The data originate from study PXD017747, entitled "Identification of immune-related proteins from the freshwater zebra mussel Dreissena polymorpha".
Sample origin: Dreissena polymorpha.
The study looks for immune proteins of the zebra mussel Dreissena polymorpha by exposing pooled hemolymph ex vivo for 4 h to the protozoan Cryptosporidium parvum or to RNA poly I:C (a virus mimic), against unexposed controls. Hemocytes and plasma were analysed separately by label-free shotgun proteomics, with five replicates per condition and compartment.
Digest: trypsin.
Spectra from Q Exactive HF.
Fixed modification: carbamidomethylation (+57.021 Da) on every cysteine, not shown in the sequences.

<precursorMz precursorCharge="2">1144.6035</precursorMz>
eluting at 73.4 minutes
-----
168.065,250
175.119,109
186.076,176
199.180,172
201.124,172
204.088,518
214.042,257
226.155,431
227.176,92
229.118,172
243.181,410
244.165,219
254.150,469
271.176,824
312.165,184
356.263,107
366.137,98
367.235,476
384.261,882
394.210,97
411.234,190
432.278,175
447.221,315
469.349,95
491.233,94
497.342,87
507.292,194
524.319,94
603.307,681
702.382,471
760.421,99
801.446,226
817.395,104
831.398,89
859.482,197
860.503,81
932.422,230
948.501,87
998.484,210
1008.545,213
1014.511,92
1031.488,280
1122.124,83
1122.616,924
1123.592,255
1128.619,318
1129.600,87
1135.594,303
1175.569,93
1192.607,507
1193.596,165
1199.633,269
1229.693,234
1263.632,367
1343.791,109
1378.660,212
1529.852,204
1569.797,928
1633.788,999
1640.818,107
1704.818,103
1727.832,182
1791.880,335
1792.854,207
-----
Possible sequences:
#1 K(carb)VIISAPSADAPM(ox)FVVGVNEGK [90%]
Calculated monoisotopic mass: 2287.1882 Da; Precursor mass error: +1.8 ppm; Protein match: Glyceraldehyde-3-phosphate dehydrogenase (DPMN_123012, A0A9D4GTI0); Protein positions: 118-139; Measured neutral mass: 2287.192 Da
Assignments:
-----
168.065,250 = ?
175.119,109 = ?
186.076,176 = ?
199.180,172 = int. II-CO
201.124,172 = int. IS
204.088,518 = ?
214.042,257 = ?
226.155,431 = ?
227.176,92 = int. II
229.118,172 = ?
243.181,410 = a2
244.165,219 = ?
254.150,469 = b2-NH3
271.176,824 = b2
312.165,184 = ?
356.263,107 = a3
366.137,98 = ?
367.235,476 = b3-NH3
384.261,882 = b3
394.210,97 = ?
411.234,190 = ?
432.278,175 = ?
447.221,315 = y4
469.349,95 = a4
491.233,94 = int. PM(ox)FV
497.342,87 = b4
507.292,194 = ?
524.319,94 = ?
603.307,681 = y6
702.382,471 = y7
760.421,99 = ?
801.446,226 = y8
817.395,104 = y16^2+
831.398,89 = ?
859.482,197 = ?
860.503,81 = ?
932.422,230 = ?
948.501,87 = y9
998.484,210 = ?
1008.545,213 = b10-NH3
1014.511,92 = ?
1031.488,280 = ?
1122.124,83 = ?
1122.616,924 = ?
1123.592,255 = ?
1128.619,318 = ?
1129.600,87 = ?
1135.594,303 = prec-H2O^2+
1175.569,93 = y11-NH3
1192.607,507 = y11
1193.596,165 = ?
1199.633,269 = y12-CH4SO
1229.693,234 = ?
1263.632,367 = y12
1343.791,109 = ?
1378.660,212 = y13
1529.852,204 = ?
1569.797,928 = b15-NH3
1633.788,999 = y16
1640.818,107 = y17-CH4SO
1704.818,103 = y17
1727.832,182 = ?
1791.880,335 = y18
1792.854,207 = ?
-----